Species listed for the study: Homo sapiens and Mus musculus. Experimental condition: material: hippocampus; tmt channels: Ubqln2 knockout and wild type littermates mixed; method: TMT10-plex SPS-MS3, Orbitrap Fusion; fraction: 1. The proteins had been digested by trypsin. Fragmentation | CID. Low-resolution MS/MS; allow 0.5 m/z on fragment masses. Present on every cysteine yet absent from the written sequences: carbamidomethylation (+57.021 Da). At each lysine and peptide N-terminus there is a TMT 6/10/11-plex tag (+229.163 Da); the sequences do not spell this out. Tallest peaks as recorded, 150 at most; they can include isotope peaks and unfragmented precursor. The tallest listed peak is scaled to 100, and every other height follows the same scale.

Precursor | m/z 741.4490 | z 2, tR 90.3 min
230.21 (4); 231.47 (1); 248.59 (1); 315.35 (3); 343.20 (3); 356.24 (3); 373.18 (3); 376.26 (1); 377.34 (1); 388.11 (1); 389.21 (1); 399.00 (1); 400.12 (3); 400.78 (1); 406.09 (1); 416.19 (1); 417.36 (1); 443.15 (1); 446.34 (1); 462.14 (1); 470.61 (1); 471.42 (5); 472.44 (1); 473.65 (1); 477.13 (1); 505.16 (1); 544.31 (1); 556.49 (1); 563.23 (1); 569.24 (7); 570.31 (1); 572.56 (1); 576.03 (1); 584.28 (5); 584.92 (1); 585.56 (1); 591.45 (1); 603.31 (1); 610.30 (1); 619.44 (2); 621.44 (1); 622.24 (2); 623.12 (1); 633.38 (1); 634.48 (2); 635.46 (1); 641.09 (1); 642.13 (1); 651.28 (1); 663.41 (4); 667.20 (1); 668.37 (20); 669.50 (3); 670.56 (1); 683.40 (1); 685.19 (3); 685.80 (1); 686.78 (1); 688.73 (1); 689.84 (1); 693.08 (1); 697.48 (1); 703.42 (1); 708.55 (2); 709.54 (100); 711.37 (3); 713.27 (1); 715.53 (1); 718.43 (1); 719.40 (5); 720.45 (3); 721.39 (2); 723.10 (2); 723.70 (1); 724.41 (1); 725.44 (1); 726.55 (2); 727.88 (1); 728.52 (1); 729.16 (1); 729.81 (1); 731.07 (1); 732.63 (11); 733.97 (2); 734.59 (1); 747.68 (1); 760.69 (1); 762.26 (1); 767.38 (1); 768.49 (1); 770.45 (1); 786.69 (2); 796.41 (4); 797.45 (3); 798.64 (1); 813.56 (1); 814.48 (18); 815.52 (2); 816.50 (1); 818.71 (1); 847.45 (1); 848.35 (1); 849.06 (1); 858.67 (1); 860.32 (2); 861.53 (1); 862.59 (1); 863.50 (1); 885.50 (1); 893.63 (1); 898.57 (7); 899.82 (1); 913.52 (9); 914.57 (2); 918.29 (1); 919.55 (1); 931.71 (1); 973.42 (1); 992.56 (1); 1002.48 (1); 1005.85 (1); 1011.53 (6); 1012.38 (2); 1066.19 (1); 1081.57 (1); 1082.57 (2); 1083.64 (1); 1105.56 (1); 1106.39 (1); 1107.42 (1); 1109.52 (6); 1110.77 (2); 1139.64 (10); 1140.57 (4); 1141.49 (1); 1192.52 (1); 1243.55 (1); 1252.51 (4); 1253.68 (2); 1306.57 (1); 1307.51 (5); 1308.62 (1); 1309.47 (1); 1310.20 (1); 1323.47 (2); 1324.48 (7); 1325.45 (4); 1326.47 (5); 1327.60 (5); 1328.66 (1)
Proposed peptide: LGALTEVPVPTR
Estimated probability: 99%
PTMs: only the fixed ones | Elemental formula: C64[13C]4H117N16[15N]O19 | Calculated mass: 1480.8816 Da | Explained intensity: 34% | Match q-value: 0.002
Fragment ions:
668.37 → y6
814.48 → b6
732.63 → precursor-H2O(2+)
1139.64 → y11
913.52 → b7
569.24 → y5
898.57 → y8
1109.52 → b9
1011.53 → y9
584.28 → b4
471.42 → b3
1140.57 → y11 isotope
796.41 → b6-H2O
669.50 → y6 isotope
315.35 → a1
343.20 → b1
373.18 → y3
356.24 → y3-NH3
400.12 → b2
815.52 → b6 isotope
914.57 → b7 isotope
1012.38 → y9 isotope
570.31 → y5 isotope
472.44 → b3 isotope